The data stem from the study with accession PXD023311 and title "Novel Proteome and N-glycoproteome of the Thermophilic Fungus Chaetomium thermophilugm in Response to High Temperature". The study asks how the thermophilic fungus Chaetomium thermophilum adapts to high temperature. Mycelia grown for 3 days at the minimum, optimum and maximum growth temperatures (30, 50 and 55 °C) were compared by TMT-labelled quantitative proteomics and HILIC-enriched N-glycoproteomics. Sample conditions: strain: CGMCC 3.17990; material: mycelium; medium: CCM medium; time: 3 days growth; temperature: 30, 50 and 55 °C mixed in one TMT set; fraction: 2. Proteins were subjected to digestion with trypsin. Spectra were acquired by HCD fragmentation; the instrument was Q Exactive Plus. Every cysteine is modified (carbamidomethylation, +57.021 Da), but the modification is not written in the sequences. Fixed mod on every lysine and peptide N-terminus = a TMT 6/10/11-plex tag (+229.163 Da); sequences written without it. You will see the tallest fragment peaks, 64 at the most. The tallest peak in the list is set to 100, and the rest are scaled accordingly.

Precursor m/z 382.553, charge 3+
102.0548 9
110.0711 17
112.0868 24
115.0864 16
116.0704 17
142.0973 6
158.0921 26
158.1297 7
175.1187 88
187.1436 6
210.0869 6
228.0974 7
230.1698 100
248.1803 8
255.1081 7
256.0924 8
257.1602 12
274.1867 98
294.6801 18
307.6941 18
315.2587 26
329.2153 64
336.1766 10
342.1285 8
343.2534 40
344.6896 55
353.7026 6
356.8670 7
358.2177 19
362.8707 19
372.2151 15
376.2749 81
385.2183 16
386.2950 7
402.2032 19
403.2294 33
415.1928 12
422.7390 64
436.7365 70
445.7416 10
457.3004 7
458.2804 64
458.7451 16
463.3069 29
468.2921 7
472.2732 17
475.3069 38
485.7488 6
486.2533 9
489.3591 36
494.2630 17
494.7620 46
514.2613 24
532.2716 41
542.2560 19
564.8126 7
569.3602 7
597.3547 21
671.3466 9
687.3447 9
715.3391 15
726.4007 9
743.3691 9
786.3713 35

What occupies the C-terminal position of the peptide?
Residue: arginine (R).

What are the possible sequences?
IDREEVR [0.99]

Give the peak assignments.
{"y1": 175.1187, "y2": 274.1867, "y3": 403.2294, "y4": 532.2716, "y5^2": 344.6896, "y6^2": 402.2032, "b1": 343.2534, "b2": 458.2804, "b3^2": 307.6941, "b4^2": 372.2151, "b5^2": 436.7365, "y1-NH3": 158.0921, "y2-NH3": 257.1602, "y3-H2O": 385.2183, "y4-H2O": 514.2613, "y5-NH3": 671.3466, "y5-NH3^2": 336.1766, "y6-NH3": 786.3713, "b3-NH3": 597.3547, "b4-NH3": 726.4007, "a1": 315.2587, "internal REE": 415.1928, "Imm-E": 102.0548, "Imm-R-NH3": 112.0868, "whole tag": 230.1698}

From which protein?
Putative oxysterol binding protein (CTHT_0051110, G0SDA8, Chaetomium thermophilum), residues 1223 to 1229.

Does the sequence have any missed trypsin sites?
Number missed: 1, directly after R3.

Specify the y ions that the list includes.
y1, y2, y3, y4, y5 and y6.